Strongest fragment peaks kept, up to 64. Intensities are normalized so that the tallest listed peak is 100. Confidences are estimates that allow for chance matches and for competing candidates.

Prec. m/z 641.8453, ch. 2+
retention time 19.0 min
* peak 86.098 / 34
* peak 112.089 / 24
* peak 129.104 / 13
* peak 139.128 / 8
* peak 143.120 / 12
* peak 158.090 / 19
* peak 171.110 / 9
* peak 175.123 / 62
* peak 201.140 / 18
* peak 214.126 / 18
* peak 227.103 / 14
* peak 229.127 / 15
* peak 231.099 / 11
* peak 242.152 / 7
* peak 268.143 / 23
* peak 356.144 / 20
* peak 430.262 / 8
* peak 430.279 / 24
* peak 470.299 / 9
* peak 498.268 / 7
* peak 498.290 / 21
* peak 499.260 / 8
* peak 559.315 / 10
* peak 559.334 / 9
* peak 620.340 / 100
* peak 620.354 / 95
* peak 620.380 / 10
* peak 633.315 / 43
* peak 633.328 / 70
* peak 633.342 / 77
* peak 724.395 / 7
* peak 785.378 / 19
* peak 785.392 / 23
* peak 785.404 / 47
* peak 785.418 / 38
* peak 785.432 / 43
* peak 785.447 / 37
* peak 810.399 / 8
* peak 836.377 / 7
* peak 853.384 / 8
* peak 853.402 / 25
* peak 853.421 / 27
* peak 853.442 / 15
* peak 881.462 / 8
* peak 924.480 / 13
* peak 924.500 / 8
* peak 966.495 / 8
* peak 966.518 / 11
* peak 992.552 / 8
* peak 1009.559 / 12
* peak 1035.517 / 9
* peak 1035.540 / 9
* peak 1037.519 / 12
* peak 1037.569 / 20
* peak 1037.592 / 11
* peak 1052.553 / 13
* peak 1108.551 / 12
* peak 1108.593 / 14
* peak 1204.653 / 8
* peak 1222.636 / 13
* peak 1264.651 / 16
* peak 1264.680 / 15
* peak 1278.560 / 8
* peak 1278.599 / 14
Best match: [Carbamyl]-GLQRPEEIAAR
Posterior probability: 0.80
Peaks accounted for: 633.328 [precursor-NH3(2+)], 785.418 [y7], 86.098 [imm(L/I)], 853.421 [b7], 430.279 [y4], 356.144 [int PEE], 158.090 [y1-NH3], 229.127 [y2-NH3], 1108.593 [b10], 1052.553 [y9-NH3], 924.480 [y8-NH3], 1037.519 [b9], 559.315 [y5], 966.495 [b8], 836.377 [b7-NH3]

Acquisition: This sample is of Streptomyces globisporus origin. Proteins were subjected to digestion with trypsin. For these measurements the instrument was TripleTOF 5600.